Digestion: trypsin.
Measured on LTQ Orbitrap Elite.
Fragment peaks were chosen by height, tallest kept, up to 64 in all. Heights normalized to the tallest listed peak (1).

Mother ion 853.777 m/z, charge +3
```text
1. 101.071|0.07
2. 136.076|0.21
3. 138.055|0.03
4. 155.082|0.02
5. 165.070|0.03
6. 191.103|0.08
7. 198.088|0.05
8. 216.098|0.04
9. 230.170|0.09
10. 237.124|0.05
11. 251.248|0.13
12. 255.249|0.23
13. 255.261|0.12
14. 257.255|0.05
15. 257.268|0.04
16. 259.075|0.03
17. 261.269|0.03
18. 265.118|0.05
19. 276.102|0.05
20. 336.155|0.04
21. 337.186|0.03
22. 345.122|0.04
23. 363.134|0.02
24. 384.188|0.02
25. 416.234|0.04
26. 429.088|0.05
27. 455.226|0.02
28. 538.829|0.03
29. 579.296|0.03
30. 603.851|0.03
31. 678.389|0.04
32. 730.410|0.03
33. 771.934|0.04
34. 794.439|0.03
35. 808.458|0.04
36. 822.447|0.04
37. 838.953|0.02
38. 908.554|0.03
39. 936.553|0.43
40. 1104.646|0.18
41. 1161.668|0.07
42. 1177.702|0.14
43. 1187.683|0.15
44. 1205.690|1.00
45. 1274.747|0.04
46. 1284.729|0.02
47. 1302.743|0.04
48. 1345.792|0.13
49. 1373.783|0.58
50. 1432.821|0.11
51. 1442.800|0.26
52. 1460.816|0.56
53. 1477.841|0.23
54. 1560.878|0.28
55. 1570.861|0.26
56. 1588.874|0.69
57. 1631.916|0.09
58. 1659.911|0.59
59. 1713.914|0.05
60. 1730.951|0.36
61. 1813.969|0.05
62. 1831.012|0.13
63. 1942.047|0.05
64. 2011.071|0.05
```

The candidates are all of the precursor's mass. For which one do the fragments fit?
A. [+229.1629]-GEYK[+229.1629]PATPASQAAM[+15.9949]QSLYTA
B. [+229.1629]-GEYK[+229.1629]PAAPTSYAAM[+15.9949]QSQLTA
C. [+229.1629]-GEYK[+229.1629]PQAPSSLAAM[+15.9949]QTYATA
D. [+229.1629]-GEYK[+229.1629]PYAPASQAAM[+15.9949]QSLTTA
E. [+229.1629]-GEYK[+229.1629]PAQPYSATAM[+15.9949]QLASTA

Selected: A, [+229.1629]-GEYK[+229.1629]PATPASQAAM[+15.9949]QSLYTA.

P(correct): 99%
Fragment assignments: 101.071 (imm(Q)), 136.076 (imm(Y)), 191.103 (y2), 198.088 (internal SQ-18), 216.098 (internal SQ), 230.170 (whole tag), 237.124 (internal YT-28), 265.118 (internal YT), 276.102 (internal M[+15.9949]Q), 336.155 (y3-18), 345.122 (internal M[+15.9949]QS-18), 363.134 (internal M[+15.9949]QS), 384.188 (internal PASQ), 416.234 (b2), 455.226 (internal PASQA), 579.296 (b3), 678.389 (b9-18^2), 908.554 (a4), 936.553 (b4), 1104.646 (b6), 1177.702 (a7), 1187.683 (b7-18), 1205.690 (b7), 1274.747 (a8), 1284.729 (b8-18), 1302.743 (b8), 1345.792 (a9), 1373.783 (b9), 1432.821 (a10), 1442.800 (b10-18), 1460.816 (b10), 1560.878 (a11), 1570.861 (b11-18), 1588.874 (b11), 1631.916 (a12), 1659.911 (b12), 1713.914 (b13-17), 1730.951 (b13), 1942.047 (b15-64)